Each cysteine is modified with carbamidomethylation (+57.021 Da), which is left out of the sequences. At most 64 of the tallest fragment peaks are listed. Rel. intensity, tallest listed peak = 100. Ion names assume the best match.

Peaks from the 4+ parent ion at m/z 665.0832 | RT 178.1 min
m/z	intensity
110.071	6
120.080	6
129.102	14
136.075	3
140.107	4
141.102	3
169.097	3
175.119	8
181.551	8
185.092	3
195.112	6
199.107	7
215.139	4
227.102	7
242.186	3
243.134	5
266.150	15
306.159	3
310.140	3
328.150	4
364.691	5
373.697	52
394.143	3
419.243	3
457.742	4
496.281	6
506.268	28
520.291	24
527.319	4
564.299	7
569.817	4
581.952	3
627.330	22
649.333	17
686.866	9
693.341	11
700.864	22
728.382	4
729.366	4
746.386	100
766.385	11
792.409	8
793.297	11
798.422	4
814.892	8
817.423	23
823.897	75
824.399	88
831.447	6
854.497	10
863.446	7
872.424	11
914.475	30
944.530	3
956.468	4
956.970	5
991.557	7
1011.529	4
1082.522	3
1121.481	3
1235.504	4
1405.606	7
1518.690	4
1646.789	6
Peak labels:
175.12  y1
306.16  y2
419.24  y3
520.29  y4
649.33  y5
746.39  y6
373.70  y6^2
817.42  y7
914.48  y8
457.74  y8^2
1011.53  y9
506.27  y9^2
242.19  b2
527.32  b5
854.50  b8
991.56  b9
496.28  b9^2
569.82  b10^2
627.33  b11^2
700.86  b12^2
766.39  b13^2
1646.79  b14
823.90  b14^2
872.42  b15^2
581.95  b15^3
956.47  b17^2
728.38  y6-H2O
729.37  y6-NH3
364.69  y6-H2O^2
141.10  b3-H2O^2
814.89  b14-H2O^2
169.10  int(PA)
195.11  int(PP)
199.11  int(PE-CO)
215.14  int(TL)
227.10  int(PE)
266.15  int(PPA)
310.14  int(DPP)
328.15  int(PET)
394.14  int(DFM)
110.07  imm H
120.08  imm F
824.40  b14^2 13C
956.97  b17^2 13C
Ranking: {"KLGIDDLVHFDFMDPPAPETLMR": "firm, 99%"}
PTMs: none; Calculated monoisotopic mass: 2656.3029 Da; Precursor mass error: +0.3 ppm; Explained intensity: 84%; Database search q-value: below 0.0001; From protein: ATP-dependent RNA helicase DHX15 (DHX15, O43143); Position in protein: 516-538; Protein's organism: Homo sapiens; Order not fixed by the main ion series: K1-L2, G3-D5, D6-V8
Probably mixed in: ELLELEALSMAVESTGTAK, 3+, precursor 664.68. Ions: b2 243.13, y6 564.30, y7 693.34, y8 792.41, b7 798.42, y9 863.45

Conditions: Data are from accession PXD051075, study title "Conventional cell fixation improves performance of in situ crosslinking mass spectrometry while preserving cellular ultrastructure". Organisms in this study: Escherichia coli and Homo sapiens. Live, formaldehyde-fixed or fixed+permeabilized A549 cells labeled with 1 mM NHS ester for 30 min, Tris-quenched, formaldehyde reversed by boiling, SP3 cleanup, trypsin digest, C18 ZipTip; nanoLC C18 50 cm, Orbitrap Eclipse DDA stepped HCD. Sample conditions: strain: A549; material: cells; treatment: 4% formaldehyde fixation; dose: 1 mM labeling reagent; time: 30 min labeling; medium: Ham's F-12K with 10% FBS. The peptides result from digestion with trypsin. Instrument = Orbitrap Eclipse; fragmentation = HCD.